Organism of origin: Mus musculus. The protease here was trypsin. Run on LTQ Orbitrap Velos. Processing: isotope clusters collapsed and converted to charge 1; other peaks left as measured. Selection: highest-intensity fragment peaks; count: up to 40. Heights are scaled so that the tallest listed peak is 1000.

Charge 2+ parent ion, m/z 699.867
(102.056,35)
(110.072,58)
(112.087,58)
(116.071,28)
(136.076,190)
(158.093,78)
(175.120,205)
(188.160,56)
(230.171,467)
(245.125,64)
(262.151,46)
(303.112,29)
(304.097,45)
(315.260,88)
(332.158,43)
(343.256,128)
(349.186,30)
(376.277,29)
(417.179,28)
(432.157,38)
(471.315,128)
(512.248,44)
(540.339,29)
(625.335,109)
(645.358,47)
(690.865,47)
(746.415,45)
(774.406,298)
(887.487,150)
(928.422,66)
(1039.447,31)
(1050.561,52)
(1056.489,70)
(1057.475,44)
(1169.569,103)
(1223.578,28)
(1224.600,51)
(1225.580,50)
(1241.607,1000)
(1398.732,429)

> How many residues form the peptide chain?
Length: 9 residues.

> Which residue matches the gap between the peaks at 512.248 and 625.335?
gap=113.087; residue=leucine or isoleucine (L/I); residue mass=113.084

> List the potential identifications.
[TMT6plex]-LQC[Propionamide]ELYSSR
ID confidence: 99%

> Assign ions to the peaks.
whole tag (230.171), precursor (1398.732), b4 (774.406), y1 (175.120), imm. Y (136.076), b5 (887.487), b1 (343.256), b2 (471.315), y5 (625.335), a1 (315.260), y1-17 (158.093), y8 (1056.489), y7 (928.422), y2-17 (245.125), imm. R-17 (112.087), b6 (1050.561), b8 (1224.600), b3 (645.358), precursor-18^2 (690.865), y2 (262.151), a4 (746.415), internal C[Propionamide]E (304.097), y4 (512.248), y3-17 (332.158), internal QC[Propionamide]E (432.157), imm. E (102.056), y8-17 (1039.447), y3 (349.186), internal QC[Propionamide] (303.112), internal C[Propionamide]EL (417.179)

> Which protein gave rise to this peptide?
Disco-interacting protein 2 homolog B (Dip2b, Q3UH60), residues 1183 to 1191.

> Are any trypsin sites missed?
Zero.

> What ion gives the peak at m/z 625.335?
m/z 625.335 is due to y5, that is, the last 5 residues (LYSSR), charge 1+.